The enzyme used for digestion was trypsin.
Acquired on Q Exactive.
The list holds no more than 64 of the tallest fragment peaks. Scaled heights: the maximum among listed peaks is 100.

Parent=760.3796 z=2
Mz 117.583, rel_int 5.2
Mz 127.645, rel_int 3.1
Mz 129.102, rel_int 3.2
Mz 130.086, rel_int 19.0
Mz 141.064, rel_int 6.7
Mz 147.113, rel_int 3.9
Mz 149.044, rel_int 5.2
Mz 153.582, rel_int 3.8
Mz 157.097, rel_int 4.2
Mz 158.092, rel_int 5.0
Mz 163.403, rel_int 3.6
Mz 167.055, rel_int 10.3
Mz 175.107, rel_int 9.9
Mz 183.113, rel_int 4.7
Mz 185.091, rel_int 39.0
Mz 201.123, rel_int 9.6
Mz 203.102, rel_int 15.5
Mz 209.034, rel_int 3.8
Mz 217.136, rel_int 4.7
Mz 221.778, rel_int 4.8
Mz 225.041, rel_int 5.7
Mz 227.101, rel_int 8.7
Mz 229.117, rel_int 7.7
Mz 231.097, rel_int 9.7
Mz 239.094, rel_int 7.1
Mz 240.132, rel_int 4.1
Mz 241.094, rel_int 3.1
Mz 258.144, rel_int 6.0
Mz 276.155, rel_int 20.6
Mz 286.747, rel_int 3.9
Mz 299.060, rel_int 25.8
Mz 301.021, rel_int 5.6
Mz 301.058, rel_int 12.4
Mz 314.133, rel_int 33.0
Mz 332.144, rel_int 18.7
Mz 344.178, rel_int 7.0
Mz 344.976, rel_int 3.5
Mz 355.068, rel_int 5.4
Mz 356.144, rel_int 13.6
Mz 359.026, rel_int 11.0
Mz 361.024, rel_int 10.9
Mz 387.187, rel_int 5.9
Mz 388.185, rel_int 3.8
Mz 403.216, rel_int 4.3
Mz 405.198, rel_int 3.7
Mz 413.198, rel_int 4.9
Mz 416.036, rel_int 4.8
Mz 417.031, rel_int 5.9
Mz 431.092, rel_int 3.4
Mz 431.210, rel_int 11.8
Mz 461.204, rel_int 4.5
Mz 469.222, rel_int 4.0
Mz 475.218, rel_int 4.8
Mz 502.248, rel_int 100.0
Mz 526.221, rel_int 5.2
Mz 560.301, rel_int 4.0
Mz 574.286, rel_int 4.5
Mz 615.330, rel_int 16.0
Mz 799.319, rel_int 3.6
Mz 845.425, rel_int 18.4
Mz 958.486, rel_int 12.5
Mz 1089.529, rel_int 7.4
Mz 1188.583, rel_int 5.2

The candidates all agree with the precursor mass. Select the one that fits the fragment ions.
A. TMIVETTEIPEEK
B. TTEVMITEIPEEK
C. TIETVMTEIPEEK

It's B: TTEVMITEIPEEK. The matched b and y ions number 7 for A, 10 for B and 7 for C.

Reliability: 99%
Annotation: 129.102 [y(1)-H2O] | 130.086 [y(1)-NH3] | 147.113 [y(1)] | 175.107 [a(2)] | 185.091 [b(2)-H2O] | 201.123 [int(EV-CO)] | 203.102 [b(2)] | 227.101 [int(PE)] | 229.117 [int(EV)] | 231.097 [int(TE)] | 258.144 [y(2)-H2O] | 276.155 [y(2)] | 314.133 [b(3)-H2O] | 332.144 [b(3)] | 344.178 [int(ITE)] | 356.144 [int(PEE)] | 387.187 [y(3)-H2O] | 403.216 [a(4)] | 405.198 [y(3)] | 413.198 [b(4)-H2O] | 431.210 [b(4)] | 461.204 [int(TEVM)] | 475.218 [int(MITE)] | 502.248 [y(4)] | 615.330 [y(5)] | 845.425 [y(7)] | 1089.529 [y(9)]